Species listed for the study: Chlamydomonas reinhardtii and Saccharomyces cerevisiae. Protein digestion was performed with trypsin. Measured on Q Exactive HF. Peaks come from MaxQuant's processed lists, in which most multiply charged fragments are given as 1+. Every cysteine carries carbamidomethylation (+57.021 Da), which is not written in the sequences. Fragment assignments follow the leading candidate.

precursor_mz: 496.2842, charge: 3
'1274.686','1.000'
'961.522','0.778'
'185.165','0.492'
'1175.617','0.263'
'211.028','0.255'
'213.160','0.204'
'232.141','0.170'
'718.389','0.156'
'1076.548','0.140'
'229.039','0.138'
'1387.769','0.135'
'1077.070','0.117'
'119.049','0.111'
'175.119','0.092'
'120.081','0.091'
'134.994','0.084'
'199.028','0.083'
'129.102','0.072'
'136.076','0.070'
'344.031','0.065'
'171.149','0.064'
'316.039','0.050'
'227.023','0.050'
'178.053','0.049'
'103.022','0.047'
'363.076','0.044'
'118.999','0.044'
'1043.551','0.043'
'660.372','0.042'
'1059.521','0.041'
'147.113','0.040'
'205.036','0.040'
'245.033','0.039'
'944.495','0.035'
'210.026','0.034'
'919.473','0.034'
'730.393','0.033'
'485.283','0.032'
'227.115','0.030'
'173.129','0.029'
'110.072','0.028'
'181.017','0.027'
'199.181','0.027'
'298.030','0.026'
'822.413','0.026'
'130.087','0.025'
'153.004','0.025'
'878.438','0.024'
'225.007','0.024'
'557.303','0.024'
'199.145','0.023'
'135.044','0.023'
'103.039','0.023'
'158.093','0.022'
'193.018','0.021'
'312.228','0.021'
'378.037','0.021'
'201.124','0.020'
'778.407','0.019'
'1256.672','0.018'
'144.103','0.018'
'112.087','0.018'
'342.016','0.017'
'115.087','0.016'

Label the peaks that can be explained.
mz,ion
1274.686,y11
961.522,y8
185.165,a2
1175.617,y10
213.160,b2
232.141,y2
718.389,y6
1076.548,y9
1387.769,y12
175.119,y1
120.081,imm(F)
171.149,VV-CO internal
1059.521,y9-NH3
944.495,y8-NH3
199.145,VV internal
158.093,y1-NH3
312.228,b3
1256.672,y11-H2O
112.087,imm(R-NH3)

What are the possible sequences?
VIVVDSRPLFEGR (very high, 99%)

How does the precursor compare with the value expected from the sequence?
The calculated m/z is 496.2841, so the error is +0.3 ppm.